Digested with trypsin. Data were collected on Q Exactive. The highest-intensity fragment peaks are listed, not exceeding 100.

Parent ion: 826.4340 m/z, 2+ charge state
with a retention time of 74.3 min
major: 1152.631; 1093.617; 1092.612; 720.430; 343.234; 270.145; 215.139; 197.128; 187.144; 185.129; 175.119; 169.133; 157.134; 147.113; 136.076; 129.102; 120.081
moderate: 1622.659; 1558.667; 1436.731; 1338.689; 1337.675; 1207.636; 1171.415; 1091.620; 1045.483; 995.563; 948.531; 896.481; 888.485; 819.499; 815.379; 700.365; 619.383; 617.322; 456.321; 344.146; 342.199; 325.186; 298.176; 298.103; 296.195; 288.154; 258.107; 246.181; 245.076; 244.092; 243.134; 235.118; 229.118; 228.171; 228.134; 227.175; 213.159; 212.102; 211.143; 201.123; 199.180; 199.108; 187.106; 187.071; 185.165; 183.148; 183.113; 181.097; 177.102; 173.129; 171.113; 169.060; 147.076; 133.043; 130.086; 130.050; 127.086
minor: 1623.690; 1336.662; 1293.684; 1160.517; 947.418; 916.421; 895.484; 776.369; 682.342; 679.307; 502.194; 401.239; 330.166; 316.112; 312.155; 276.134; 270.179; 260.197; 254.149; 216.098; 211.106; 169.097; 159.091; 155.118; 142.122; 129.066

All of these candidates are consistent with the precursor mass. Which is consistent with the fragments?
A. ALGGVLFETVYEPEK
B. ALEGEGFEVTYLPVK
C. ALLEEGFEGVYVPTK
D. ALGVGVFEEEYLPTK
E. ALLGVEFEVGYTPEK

ALEGEGFEVTYLPVK, choice B. How many b and y ions match? 3 for A, 10 for B, 2 for C, 2 for D and 2 for E.

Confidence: 0.99
Fragment annotation:
* 129.102 = y1-H2O
* 157.134 = a2
* 120.081 = imm(F)
* 343.234 = y3
* 185.129 = b2
* 136.076 = imm(Y)
* 147.113 = y1
* 1152.631 = y10
* 720.430 = y6
* 1338.689 = y12
* 456.321 = y4
* 130.086 = y1-NH3
* 819.499 = y7
* 244.092 = GEG internal
* 298.103 = EGE-H2O internal
* 619.383 = y5
* 246.181 = y2
* 228.171 = y2-H2O
* 330.166 = EVT internal
* 312.155 = EVT-H2O internal
* 316.112 = EGE internal